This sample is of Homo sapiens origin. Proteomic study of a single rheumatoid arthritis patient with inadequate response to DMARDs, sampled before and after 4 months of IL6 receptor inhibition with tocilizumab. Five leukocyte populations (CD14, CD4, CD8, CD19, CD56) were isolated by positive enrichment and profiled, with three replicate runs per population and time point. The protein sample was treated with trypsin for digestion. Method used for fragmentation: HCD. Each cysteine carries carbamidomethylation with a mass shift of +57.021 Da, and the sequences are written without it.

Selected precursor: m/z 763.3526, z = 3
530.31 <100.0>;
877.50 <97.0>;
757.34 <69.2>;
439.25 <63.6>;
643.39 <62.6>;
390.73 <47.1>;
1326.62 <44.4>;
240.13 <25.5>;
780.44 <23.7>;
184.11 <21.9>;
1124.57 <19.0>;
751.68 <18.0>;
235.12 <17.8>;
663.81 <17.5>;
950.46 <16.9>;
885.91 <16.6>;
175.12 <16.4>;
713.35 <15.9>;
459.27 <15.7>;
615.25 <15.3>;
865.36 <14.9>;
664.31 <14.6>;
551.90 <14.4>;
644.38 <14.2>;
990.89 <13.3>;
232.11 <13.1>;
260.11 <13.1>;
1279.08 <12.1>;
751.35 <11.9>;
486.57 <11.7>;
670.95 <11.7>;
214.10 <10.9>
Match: QMEKDETVSDCSPHIANIGR as its M+1 isotope
How sure: 90%
Mods: only the fixed ones
Calculated monoisotopic mass: 2286.0369 Da
Intensity explained: 76%
Cleavages seen: 11 of 19
Protein: F-actin-capping protein subunit beta (CAPZB, P47756)
Residues: 196-215
Observed mass: 2287.036 Da (M+1 peak)
Order taken from the database: Q1-M2, E3-K4, D5-T7, S9-D10, C11-S12, N17-G19
Assigned peaks:
y_1: 175.12
y_4: 459.27
y_5: 530.31
y_6: 643.39
y_7: 780.44
y_7 2+: 390.73
y_8: 877.50
y_8 2+: 439.25
y_10: 1124.57
y_12: 1326.62
y_12 2+: 663.81
y_13 2+: 713.35
y_16 2+: 885.91
b_2: 260.11
b_5-NH3: 615.25
a_2: 232.11
precursor-NH3 3+: 757.34
PH internal: 235.12